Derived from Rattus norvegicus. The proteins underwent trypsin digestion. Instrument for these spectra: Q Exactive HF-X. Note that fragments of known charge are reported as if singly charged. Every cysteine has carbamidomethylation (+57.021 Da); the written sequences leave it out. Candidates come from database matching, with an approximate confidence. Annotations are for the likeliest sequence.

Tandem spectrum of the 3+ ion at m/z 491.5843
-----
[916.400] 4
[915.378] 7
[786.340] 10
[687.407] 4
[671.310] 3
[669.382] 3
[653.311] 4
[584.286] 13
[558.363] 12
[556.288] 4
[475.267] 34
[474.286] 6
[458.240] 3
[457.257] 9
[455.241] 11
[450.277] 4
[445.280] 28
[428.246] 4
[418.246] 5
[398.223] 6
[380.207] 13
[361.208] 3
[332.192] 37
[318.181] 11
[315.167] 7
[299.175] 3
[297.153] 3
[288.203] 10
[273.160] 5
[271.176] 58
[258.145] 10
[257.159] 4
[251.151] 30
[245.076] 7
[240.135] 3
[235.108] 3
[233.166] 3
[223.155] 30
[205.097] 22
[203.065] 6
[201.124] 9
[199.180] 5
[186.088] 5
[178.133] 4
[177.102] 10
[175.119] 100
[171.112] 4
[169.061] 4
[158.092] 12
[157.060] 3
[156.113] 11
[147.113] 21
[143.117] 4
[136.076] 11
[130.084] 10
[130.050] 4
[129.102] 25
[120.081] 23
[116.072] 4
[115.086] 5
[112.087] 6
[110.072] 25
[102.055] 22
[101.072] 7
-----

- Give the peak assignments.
  y1 +K = 147.113, y3 +GQ = 332.192, y4 +I = 445.280, y5 +L = 558.363, y6 +E = 687.407, b2 +HI = 251.151, b3 +F = 398.223, b4 +G = 455.241, b5 +E = 584.286, b6 +S = 671.310, b7 +D = 786.340, b8 +E = 915.378, y1-H2O = 129.102, y1-NH3 = 130.084, y2-H2O = 257.159, y2-NH3 = 258.145, y3-NH3 = 315.167, y4-NH3 = 428.246, y6-H2O = 669.382, b3-H2O = 380.207, b6-H2O = 653.311, a2 = 223.155, a5 = 556.288, IG-CO internal = 143.117, GQ-CO internal = 158.092, IG internal = 171.112, FG-CO internal = 177.102, GQ internal = 186.088, SD internal = 203.065, FG internal = 205.097, DE internal = 245.076, IFG internal = 318.181, immonium Q = 101.072, immonium E = 102.055, immonium H = 110.072, immonium F = 120.081

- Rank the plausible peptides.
  - HIFGESDELIGQK - 99%